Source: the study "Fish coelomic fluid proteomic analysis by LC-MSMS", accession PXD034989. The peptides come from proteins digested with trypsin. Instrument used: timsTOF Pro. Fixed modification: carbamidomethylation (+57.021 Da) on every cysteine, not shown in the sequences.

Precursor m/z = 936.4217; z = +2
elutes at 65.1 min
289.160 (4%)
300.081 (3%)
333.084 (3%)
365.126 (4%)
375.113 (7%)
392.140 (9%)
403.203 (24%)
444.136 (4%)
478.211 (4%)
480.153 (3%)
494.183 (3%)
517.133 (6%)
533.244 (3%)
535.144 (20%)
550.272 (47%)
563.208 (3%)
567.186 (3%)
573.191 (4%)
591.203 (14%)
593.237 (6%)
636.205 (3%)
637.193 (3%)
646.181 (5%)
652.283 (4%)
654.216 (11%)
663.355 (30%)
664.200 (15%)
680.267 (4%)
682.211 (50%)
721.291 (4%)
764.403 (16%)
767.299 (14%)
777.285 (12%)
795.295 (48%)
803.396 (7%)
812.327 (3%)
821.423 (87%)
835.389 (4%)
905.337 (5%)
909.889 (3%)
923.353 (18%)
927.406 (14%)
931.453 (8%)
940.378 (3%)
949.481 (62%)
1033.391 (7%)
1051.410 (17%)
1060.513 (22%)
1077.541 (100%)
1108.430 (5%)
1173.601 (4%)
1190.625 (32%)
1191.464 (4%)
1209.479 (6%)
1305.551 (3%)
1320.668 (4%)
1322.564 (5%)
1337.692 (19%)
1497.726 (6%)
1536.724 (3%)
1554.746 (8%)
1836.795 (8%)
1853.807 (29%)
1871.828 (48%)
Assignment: DSDGCFIQQGTLFNNR
Confidence: very high, 99%
Monoisotopic mass: 1870.8268 Da
Intensity explained: 86%
Order taken from the database: D1-S2, N15-R16
Matched peaks:
y2+ 289.160
b3-H2O+ 300.081
DGC internal 333.084
GCF internal 365.126
b4+ 375.113
y3+ 403.203
GCFI internal 478.211
DGCF internal 480.153
b5-H2O+ 517.133
y4-NH3+ 533.244
b5+ 535.144
y4+ 550.272
a6+ 654.216
y5+ 663.355
b6-H2O+ 664.200
b6+ 682.211
y6+ 764.403
a7+ 767.299
b7-H2O+ 777.285
b7+ 795.295
y7+ 821.423
y14++ 835.389
b8-H2O+ 905.337
b8+ 923.353
parent-H2O++ 927.406
y8+ 949.481
b9-H2O+ 1033.391
b9+ 1051.410
y9-NH3+ 1060.513
y9+ 1077.541
b10+ 1108.430
y10-NH3+ 1173.601
y10+ 1190.625
b11-H2O+ 1191.464
b11+ 1209.479
y11-NH3+ 1320.668
b12+ 1322.564
y11+ 1337.692
y12+ 1497.726
y13-H2O+ 1536.724
y13+ 1554.746
parent+ 1871.828